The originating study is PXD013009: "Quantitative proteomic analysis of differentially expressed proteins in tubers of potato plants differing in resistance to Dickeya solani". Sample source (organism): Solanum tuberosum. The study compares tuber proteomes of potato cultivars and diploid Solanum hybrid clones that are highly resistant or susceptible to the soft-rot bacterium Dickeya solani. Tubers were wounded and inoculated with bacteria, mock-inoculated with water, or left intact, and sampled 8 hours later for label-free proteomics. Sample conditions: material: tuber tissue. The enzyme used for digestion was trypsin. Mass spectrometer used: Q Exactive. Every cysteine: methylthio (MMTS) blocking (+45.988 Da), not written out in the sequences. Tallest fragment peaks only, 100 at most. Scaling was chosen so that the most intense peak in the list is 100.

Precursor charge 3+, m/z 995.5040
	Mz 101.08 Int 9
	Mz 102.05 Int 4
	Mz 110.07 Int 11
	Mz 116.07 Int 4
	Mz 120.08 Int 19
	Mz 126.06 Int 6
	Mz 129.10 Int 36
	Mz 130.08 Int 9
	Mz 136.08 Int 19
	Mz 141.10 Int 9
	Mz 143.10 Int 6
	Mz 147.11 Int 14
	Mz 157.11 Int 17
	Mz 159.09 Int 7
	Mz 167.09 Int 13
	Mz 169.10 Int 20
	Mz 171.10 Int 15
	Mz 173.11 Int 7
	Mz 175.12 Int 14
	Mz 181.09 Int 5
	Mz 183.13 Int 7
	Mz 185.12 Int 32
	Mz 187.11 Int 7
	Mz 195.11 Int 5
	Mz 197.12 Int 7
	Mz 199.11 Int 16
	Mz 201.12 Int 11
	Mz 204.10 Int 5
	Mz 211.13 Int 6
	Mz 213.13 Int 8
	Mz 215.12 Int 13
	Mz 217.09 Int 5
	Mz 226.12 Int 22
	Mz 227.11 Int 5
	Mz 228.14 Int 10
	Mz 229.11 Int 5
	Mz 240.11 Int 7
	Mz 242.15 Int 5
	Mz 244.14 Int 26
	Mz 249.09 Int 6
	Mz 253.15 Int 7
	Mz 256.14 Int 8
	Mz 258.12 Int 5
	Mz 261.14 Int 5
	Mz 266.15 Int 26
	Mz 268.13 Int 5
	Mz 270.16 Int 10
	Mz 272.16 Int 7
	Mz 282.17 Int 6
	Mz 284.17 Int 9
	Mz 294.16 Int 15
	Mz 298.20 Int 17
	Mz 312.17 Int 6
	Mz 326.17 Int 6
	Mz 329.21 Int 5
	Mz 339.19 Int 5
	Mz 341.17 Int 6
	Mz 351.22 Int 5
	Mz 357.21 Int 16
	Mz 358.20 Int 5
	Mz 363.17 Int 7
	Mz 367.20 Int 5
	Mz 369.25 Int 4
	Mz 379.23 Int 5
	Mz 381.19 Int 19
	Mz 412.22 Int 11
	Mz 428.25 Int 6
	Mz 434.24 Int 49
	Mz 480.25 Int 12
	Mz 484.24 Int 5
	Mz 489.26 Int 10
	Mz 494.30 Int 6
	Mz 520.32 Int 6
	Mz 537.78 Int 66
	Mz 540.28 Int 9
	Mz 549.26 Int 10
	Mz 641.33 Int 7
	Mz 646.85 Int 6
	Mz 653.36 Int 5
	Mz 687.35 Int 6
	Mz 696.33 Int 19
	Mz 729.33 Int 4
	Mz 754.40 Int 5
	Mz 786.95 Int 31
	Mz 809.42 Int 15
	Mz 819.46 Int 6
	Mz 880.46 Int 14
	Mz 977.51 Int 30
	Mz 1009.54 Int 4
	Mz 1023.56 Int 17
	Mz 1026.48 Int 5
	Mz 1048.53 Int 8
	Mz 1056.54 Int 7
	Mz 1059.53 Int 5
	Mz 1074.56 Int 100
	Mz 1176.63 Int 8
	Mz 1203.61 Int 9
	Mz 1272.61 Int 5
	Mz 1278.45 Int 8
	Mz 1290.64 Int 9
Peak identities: 120.08 is imm. F; 130.08 is y2-NH3++; 187.11 is a2; 272.16 is int(ASL); 379.23 is int(PPAL); 412.22 is int(PSVQ); 434.24 is y4; 480.25 is b5-H2O; 484.24 is int(PASLD); 489.26 is y9++; 537.78 is y10++; 540.28 is int(PSVQQ); 549.26 is y5; 641.33 is int(PPALFD); 653.36 is int(PSVQQI); 696.33 is y6; 809.42 is y7; 880.46 is y8; 977.51 is y9; 1023.56 is b9; 1056.54 is y10-H2O; 1059.53 is y20++; 1074.56 is y10; 1203.61 is y11; 1272.61 is y12-H2O; 1290.64 is y12
Peptide: (ac)-ATPSVQQIRPASLDSTSEPPALFDGTTR
Estimated confidence: 90%
Other possibilities: none
Molecular formula: C128H206N36O46; Calculated monoisotopic mass: 2983.4887 Da; Error: +0.5 ppm; Intensity explained: 39%; From protein: GST N-terminal domain-containing protein (KY290_005924, A0ABQ7WFI6); Protein positions: 2-29; Species: Solanum tuberosum; Observed mass: 2983.490 Da; Order not shown by the fragments: A1-I8, P10-T16, G25-R28